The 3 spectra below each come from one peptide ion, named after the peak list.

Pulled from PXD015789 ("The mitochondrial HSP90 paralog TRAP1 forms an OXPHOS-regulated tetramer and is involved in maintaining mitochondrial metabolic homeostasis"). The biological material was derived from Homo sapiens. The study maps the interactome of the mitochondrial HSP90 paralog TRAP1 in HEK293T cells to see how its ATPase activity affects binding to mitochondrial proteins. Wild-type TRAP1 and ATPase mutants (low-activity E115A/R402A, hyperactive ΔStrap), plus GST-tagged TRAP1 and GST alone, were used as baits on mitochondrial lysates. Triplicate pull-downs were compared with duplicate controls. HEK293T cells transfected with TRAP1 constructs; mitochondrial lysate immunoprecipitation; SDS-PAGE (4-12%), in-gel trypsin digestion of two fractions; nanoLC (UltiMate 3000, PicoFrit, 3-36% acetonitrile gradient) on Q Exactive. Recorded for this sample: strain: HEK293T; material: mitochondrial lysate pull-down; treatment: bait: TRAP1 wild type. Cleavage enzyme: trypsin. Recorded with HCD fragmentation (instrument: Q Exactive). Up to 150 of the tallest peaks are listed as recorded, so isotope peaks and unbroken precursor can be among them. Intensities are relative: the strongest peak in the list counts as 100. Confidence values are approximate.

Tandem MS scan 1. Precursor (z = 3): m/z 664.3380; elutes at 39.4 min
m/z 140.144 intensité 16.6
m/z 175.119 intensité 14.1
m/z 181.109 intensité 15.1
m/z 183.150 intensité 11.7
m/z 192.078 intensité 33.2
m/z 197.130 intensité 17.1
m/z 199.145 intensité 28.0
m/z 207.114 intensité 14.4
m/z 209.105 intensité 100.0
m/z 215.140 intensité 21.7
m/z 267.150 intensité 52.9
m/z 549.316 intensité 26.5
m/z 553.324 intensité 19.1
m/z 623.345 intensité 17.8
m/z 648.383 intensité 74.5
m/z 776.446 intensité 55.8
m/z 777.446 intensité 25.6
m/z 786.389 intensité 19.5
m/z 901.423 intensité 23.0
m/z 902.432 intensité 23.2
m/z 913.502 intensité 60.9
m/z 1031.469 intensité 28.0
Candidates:
1. AHSFLM[Oxidation]DFIHQVGLFGR (0.90)
Molecular formula: C92H135N25O23S | Bond coverage: 6 of 16 | Source protein: Nuclear pore complex protein Nup133 (NUP133, Q8WUM0) | Species: Homo sapiens | Observed mass: 1989.992 Da
Ions assigned: 175.119 is y1, 181.109 is a2, 209.105 is b2, 549.316 is y5, 648.383 is y6, 776.446 is y7, 777.446 is y7 13C, 901.423 is b8-CH4SO, 902.432 is b8-CH4SO 13C, 913.502 is y8

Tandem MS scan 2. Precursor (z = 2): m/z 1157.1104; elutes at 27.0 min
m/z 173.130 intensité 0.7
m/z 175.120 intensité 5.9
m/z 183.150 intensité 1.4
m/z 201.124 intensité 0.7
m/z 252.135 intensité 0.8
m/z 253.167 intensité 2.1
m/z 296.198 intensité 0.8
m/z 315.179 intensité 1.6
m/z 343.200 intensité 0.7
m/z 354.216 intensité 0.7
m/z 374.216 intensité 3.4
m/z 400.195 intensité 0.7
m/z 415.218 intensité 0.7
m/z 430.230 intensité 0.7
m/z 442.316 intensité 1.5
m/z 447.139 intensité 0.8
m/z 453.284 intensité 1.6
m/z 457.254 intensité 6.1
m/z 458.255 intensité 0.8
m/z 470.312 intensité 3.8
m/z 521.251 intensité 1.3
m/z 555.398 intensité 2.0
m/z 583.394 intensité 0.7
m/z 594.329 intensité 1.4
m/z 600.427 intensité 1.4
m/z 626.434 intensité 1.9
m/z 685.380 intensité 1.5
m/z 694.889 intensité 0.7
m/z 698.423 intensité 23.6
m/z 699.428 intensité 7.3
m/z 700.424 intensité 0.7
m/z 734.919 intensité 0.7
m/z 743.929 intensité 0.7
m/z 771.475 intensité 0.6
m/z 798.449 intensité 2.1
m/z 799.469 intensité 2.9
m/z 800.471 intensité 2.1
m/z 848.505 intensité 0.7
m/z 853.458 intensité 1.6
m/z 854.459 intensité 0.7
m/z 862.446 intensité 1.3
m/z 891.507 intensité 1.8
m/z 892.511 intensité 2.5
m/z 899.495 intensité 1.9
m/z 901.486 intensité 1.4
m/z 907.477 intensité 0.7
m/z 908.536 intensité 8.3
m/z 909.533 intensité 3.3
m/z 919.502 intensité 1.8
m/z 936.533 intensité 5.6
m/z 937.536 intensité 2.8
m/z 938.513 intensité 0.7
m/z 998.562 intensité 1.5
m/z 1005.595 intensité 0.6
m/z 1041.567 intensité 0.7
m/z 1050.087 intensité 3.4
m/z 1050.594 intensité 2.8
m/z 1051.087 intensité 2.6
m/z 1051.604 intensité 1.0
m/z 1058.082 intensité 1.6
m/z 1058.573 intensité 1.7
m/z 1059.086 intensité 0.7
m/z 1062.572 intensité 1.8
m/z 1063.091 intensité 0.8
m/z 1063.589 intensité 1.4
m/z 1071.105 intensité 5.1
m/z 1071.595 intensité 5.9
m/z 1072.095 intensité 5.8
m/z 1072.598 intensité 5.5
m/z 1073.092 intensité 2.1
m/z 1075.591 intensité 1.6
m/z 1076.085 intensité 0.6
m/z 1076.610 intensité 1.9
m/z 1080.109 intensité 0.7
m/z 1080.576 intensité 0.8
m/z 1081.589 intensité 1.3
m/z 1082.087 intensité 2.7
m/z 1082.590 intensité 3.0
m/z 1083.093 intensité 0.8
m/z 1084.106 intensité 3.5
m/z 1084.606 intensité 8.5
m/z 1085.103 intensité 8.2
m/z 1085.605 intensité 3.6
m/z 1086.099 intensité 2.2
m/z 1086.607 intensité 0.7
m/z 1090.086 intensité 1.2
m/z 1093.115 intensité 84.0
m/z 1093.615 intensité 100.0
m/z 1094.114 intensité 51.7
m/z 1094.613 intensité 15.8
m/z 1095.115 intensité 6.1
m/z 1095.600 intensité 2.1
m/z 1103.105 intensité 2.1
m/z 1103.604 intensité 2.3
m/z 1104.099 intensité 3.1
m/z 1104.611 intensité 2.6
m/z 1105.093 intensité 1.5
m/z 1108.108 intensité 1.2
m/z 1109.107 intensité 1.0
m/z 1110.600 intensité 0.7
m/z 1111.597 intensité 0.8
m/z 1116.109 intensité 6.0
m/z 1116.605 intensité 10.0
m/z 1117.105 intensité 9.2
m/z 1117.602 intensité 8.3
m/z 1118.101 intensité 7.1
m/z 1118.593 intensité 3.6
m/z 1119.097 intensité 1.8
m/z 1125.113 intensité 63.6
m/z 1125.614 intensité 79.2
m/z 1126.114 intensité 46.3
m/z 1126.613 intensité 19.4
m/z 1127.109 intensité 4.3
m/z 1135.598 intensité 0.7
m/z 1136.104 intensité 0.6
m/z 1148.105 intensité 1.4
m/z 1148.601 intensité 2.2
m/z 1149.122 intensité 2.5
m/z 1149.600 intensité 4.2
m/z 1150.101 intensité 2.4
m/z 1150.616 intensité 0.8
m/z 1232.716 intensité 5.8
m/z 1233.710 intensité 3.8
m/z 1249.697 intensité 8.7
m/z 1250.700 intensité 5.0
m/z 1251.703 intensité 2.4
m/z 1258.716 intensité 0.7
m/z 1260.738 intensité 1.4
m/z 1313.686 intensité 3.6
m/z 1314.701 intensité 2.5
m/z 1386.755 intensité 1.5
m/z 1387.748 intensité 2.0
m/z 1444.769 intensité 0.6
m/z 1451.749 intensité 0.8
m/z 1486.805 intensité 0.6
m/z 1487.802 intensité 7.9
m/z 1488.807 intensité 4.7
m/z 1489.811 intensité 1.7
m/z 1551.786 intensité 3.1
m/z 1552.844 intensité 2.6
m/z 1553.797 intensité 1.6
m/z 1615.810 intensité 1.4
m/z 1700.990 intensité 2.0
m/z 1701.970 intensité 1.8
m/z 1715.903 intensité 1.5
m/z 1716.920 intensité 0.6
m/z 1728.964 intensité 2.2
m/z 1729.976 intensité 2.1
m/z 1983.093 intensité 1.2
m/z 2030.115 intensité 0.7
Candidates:
1. VTLRLDTHPAM[Oxidation]VTVLEM[Oxidation]GAAR (0.90)
Molecular formula: C98H169N29O31S2 | Bond coverage: 11 of 20 | Source protein: Heat shock protein 75 kDa, mitochondrial (TRAP1, Q12931) | Species: Homo sapiens | Observed mass: 2312.206 Da
Ions assigned: 173.130 is a2, 175.120 is y1, 201.124 is b2, 296.198 is b3-H2O, 374.216 is y4, 442.316 is a4, 453.284 is b4-NH3, 457.254 is y5-CH4SO, 458.255 is y5-CH4SO 13C, 470.312 is b4, 521.251 is y5, 555.398 is a5, 583.394 is b5, 698.423 is b6, 699.428 is b6 13C, 771.475 is a7, 798.449 is y8-CH4SO, 799.469 is b7, 800.471 is b7 13C, 862.446 is y8, 899.495 is y9-CH4SO, 908.536 is a8, 909.533 is a8 13C, 919.502 is b8-NH3, 936.533 is b8, 937.536 is b8 13C, 998.562 is y10-CH4SO, 1062.572 is y10, 1125.113 is precursor-CH4SO(2+), 1125.614 is precursor-CH4SO(2+) 13C, 1126.114 is precursor-CH4SO(2+) 13C2, 1126.613 is precursor-CH4SO(2+) 13C3, 1148.105 is precursor-H2O(2+), 1148.601 is precursor-H2O(2+) 13C, 1313.686 is y13-CH4SO, 1314.701 is y13-CH4SO 13C, 1615.810 is y15, 1728.964 is b16-CH4SO, 1729.976 is b16-CH4SO 13C

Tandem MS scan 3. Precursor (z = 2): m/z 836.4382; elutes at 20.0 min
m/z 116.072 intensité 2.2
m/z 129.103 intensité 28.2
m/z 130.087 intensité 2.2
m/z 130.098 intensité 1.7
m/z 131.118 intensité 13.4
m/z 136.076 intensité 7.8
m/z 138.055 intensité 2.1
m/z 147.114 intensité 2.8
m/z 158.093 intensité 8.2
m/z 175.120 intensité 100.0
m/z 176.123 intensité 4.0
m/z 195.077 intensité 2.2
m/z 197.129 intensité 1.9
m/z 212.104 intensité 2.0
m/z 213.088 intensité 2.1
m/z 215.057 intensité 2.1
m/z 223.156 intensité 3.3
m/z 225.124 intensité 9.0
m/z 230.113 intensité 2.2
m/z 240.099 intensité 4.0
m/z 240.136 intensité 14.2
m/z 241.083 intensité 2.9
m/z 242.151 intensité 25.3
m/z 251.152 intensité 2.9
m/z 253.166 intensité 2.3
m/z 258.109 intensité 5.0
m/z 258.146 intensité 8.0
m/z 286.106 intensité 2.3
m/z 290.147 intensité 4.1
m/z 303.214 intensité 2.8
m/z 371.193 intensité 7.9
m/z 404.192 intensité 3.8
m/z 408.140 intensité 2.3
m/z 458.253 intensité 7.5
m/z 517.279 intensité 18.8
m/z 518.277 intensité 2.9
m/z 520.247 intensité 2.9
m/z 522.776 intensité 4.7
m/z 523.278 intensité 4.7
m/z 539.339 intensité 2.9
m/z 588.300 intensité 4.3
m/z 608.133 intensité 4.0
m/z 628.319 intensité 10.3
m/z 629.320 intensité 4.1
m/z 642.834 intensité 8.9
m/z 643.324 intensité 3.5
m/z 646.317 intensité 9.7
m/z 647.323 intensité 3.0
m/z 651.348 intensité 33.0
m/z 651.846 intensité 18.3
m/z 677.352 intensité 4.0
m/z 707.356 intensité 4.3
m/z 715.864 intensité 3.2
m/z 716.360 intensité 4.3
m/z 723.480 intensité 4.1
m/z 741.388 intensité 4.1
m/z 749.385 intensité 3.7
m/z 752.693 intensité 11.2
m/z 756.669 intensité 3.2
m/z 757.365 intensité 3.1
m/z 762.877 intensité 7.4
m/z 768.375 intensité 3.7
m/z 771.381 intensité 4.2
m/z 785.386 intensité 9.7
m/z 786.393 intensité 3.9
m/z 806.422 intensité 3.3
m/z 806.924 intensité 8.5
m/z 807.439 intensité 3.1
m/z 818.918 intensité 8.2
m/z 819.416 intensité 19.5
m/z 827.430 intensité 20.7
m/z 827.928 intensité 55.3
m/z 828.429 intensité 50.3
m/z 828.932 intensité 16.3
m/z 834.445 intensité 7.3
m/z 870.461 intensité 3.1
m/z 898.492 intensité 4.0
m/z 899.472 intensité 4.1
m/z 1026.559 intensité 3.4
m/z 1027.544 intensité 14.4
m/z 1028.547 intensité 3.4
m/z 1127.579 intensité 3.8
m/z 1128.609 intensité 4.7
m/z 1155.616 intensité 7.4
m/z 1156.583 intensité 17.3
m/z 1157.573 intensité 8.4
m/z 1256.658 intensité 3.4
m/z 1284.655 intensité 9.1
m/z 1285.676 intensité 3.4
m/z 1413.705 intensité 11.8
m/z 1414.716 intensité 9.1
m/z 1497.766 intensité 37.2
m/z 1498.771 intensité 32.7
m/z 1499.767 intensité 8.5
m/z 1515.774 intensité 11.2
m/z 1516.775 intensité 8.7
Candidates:
1. LQEKEELRELNDR (0.99)
Molecular formula: C69H118N22O26 | Bond coverage: 10 of 12 | Observed mass: 1670.862 Da
Ions assigned: 158.093 is y1-NH3, 175.120 is y1, 176.123 is y1 13C, 225.124 is b2-NH3, 230.113 is internal QE-CO, 240.099 is internal QE-H2O, 240.136 is internal EK-H2O, 242.151 is b2, 258.109 is internal QE, 258.146 is internal EK, 290.147 is y2, 371.193 is b3, 404.192 is y3, 458.253 is y7(2+), 517.279 is y4, 518.277 is y4 13C, 522.776 is y8(2+), 523.278 is y8(2+) 13C, 628.319 is b5, 629.320 is b5 13C, 642.834 is y10-NH3(2+), 646.317 is y5, 647.323 is y5 13C, 651.348 is y10(2+), 651.846 is y10(2+) 13C, 707.356 is y11-NH3(2+), 715.864 is y11(2+), 716.360 is y11(2+) 13C, 749.385 is b12(2+), 757.365 is b6, 771.381 is y12-NH3(2+), 785.386 is y6-NH3, 786.393 is y6-NH3 13C, 827.430 is precursor-H2O(2+), 827.928 is precursor-NH3(2+), 828.429 is precursor-NH3(2+) 13C, 828.932 is precursor-NH3(2+) 13C2, 870.461 is b7, 898.492 is y7-NH3, 1026.559 is b8, 1155.616 is b9, 1156.583 is y9-NH3, 1284.655 is y10-NH3, 1413.705 is y11-NH3, 1414.716 is y11-NH3 13C, 1497.766 is b12, 1498.771 is b12 13C, 1499.767 is b12 13C2